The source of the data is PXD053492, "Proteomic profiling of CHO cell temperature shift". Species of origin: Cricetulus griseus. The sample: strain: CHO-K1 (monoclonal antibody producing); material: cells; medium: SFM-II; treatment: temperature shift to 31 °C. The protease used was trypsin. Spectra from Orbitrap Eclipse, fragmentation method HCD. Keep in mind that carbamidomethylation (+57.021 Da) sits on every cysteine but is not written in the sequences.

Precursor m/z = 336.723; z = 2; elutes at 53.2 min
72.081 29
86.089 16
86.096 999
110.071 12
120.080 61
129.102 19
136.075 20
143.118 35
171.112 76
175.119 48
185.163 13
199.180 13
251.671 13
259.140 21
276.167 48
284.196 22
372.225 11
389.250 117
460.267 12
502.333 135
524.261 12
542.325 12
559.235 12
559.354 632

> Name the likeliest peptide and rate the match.
* LGLGGKK (fairly high, 85%)

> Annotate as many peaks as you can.
86.096: Imm-L/I; 129.102: y1-H2O; 143.118: a2; 171.112: b2; 251.671: y5++; 284.196: b3; 372.225: y4-NH3; 389.250: y4; 502.333: y5; 542.325: y6-NH3; 559.354: y6

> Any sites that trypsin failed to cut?
The enzyme failed to cut after K6, giving a count of 1.

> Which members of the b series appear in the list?
b2 and b3.

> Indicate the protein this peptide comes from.
Uncharacterized protein (I79_017419, G3I1Z8), residues 25 to 31.

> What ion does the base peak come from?
m/z 86.096 is labelled Imm-L/I, which refers to the immonium ion of leucine or isoleucine.